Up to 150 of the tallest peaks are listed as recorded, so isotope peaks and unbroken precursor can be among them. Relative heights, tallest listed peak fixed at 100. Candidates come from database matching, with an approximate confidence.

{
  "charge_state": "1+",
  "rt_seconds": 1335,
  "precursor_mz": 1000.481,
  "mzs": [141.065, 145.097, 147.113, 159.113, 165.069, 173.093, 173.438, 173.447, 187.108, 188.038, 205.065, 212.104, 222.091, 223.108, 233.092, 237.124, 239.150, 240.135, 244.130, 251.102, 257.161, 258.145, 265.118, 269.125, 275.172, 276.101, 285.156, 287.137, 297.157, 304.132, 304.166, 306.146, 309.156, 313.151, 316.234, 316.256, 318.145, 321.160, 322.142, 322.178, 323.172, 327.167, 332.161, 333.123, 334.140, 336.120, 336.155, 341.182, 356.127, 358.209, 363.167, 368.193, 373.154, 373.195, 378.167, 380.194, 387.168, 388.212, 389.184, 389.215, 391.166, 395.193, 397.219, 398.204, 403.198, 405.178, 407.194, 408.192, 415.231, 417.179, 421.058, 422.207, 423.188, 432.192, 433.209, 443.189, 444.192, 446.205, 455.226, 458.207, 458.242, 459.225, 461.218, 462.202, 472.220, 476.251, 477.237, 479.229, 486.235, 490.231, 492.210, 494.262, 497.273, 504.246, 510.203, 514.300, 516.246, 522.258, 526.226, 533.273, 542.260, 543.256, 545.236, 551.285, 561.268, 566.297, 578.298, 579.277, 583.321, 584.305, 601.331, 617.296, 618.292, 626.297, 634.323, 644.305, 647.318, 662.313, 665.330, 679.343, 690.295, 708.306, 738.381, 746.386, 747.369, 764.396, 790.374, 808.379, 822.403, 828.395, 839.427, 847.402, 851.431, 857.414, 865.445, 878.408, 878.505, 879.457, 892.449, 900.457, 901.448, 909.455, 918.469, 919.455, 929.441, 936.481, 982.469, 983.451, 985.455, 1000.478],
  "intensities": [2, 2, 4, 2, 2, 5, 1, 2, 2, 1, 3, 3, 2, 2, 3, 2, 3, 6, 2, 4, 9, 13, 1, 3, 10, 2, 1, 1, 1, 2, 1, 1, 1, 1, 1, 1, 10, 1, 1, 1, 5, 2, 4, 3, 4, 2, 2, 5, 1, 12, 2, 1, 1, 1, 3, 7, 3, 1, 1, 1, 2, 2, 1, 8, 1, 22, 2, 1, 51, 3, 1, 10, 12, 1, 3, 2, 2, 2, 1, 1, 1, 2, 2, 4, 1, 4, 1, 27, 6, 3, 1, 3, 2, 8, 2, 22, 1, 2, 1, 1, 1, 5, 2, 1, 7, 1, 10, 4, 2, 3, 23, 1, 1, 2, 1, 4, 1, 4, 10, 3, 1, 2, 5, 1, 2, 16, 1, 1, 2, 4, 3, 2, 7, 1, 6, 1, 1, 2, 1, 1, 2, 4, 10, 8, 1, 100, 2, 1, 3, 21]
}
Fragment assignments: 147.113 y1+, 275.172 y2+, 422.207 y3+, 479.229 y4+, 578.298 y5+, 665.330 y6+, 828.395 y7+, 929.441 y8+, 173.093 b2+, 336.155 b3+, 423.188 b4+, 522.258 b5+, 579.277 b6+, 257.161 y2-H2O+, 358.209 y3-CH4SO+, 415.231 y4-CH4SO+, 461.218 y4-H2O+, 462.202 y4-NH3+, 514.300 y5-CH4SO+, 601.331 y6-CH4SO+, 647.318 y6-H2O+, 764.396 y7-CH4SO+, 865.445 y8-CH4SO+, 405.178 b4-H2O+, 504.246 b5-H2O+, 561.268 b6-H2O+, 662.313 b7-CH4SO+, 708.306 b7-H2O+, 790.374 b8-CH4SO+, 145.097 a2+, 395.193 a4+, 494.262 a5+, 551.285 a6+, 936.481 precursor-CH4SO+, 982.469 precursor-H2O+, 983.451 precursor-NH3+, 1000.478 precursor+, 244.130 internal SVG, 304.132 internal VGM(ox), 333.123 internal GM(ox)Q, 391.166 internal SVGM(ox), 407.194 internal YSVG, 432.192 internal VGM(ox)Q
Potential peptides:
1) ATYSVGM(ox)QK (99%)
Calculated monoisotopic mass: 999.4695 Da

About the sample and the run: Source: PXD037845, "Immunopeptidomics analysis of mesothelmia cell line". Derived from Homo sapiens. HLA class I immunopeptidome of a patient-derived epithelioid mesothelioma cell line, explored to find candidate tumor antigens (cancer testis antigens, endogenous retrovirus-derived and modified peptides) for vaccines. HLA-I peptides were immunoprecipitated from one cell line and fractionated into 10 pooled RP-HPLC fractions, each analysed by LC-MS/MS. The experiment did not involve protease digestion of the sample. For these measurements the instrument was Orbitrap Fusion.